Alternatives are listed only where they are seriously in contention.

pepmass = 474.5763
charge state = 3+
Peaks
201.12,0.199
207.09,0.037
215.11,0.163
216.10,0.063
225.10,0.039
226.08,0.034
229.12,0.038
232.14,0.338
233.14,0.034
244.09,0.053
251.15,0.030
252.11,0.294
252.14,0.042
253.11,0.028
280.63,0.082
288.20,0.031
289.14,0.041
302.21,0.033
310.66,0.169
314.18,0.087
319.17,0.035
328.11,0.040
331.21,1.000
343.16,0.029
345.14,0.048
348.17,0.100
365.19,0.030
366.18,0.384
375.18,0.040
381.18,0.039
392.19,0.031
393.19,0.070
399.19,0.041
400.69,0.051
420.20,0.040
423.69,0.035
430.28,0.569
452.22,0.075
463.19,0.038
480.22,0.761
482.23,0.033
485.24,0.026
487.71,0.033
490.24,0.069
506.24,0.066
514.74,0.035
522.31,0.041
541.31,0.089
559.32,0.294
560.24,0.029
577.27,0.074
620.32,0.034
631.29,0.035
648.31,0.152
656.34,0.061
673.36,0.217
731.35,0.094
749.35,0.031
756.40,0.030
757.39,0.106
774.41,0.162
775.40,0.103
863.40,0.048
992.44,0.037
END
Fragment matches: 232.14 y2 +GR, 331.21 y3 +V, 430.28 y4 +V, 559.32 y5 +E, 673.36 y6 +N, 774.41 y7 +T, 229.12 b2 +DI, 366.18 b3 +H, 480.22 b4 +N, 577.27 b5 +P, 289.14 b5^2, 648.31 b6 +A, 749.35 b7 +T, 375.18 b7^2, 863.40 b8 +N, 992.44 b9 +E, 215.11 y2-NH3, 314.18 y3-NH3, 541.31 y5-H2O, 656.34 y6-NH3, 756.40 y7-H2O, 757.39 y7-NH3, 348.17 b3-H2O, 463.19 b4-NH3, 560.24 b5-NH3, 280.63 b5-NH3^2, 631.29 b6-NH3, 731.35 b7-H2O, 423.69 b8-NH3^2, 201.12 a2, 216.10 int(TN), 251.15 int(IH), 252.11 int(HN), 343.16 int(NEV), 345.14 int(TNE), 365.19 int(IHN), 420.20 int(HNPA)
Rank 1: DIHNPATNEVVGR, high
Modifications: none; Chemical formula: C59H96N20O21; Monoisotopic mass: 1420.7059 Da; Precursor error: +0.8 ppm; Share of listed intensity explained: 82%; Backbone bonds with an ion: 10 of 12; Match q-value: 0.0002; Protein: Methylmalonate-semialdehyde/malonate-semialdehyde dehydrogenase [acylating], mitochondrial (Aldh6a1, Q02253); Residues: 58-70; Species: Rattus norvegicus; Neutral mass: 1420.707 Da; Specificity: one end was not made by the enzyme; Order not shown by the fragments: D1-I2, G12-R13

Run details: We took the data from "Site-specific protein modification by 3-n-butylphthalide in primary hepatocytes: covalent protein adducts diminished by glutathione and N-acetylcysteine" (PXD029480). Sampled organism(s): Rattus norvegicus. Enzyme used for proteolysis: trypsin. MS/MS acquired on Q Exactive HF-X.